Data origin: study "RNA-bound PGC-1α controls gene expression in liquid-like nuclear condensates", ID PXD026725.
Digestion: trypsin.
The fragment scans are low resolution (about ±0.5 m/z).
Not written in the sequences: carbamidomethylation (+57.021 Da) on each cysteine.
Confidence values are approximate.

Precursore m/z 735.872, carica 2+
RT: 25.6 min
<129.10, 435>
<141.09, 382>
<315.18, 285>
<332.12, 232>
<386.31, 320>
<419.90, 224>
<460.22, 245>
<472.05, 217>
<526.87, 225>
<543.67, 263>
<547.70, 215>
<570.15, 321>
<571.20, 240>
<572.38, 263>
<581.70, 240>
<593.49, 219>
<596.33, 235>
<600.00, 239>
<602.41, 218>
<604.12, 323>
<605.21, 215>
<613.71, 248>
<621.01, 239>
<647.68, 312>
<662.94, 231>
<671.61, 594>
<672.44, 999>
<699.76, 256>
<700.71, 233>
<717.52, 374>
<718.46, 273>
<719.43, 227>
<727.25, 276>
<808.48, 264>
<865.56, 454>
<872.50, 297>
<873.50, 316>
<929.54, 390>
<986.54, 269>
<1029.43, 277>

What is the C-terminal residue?
K = lysine.

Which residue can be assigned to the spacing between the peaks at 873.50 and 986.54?
They sit 113.04 apart, and that matches leucine or isoleucine (L/I) (residue mass 113.08).

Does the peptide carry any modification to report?
No modifications to list.

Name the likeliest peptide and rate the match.
APGCVLSNPDQKGK
Match confidence: confident

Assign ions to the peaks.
{"y4": 460.22, "y6": 672.44, "y8": 873.50, "y9": 986.54, "y10++": 543.67, "b4": 386.31, "b13++": 662.94, "y1-H2O": 129.10, "y3-NH3": 315.18, "a2": 141.09, "precursor-H2O++": 727.25}

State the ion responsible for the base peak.
The ion observed at m/z 672.44 is y6. It represents the last 6 residues (PDQKGK), charge 1+.

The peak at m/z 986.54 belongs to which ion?
The ion at m/z 986.54 is y9, corresponding to the last 9 residues (LSNPDQKGK), charge 1+.

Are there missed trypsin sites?
The missed-cleavage count is 1, with no cut after K12.

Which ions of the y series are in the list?
y4, y6, y8, y9 and y10.